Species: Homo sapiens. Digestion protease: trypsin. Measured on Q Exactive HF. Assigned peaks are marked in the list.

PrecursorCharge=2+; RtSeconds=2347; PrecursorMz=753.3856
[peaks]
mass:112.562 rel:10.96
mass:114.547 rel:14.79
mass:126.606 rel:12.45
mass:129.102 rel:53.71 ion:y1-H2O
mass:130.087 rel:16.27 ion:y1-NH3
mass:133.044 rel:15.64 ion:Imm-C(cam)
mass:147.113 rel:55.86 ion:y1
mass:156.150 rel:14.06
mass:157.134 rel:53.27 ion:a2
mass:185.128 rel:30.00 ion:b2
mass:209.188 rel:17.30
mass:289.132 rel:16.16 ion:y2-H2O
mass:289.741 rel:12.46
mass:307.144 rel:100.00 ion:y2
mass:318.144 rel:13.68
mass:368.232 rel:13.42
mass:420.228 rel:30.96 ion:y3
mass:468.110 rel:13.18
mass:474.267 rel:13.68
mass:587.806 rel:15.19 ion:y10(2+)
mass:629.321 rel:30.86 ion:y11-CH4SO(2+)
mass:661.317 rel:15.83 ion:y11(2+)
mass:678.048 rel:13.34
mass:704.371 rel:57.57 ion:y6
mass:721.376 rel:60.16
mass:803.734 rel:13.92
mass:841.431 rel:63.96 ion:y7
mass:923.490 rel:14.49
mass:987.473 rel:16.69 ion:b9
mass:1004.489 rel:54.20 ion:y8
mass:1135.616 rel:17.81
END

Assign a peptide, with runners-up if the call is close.
1. ALM[+15.9949]GLYHGQVLC[+57.0215]K - 99%

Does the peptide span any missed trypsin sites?
No site was missed.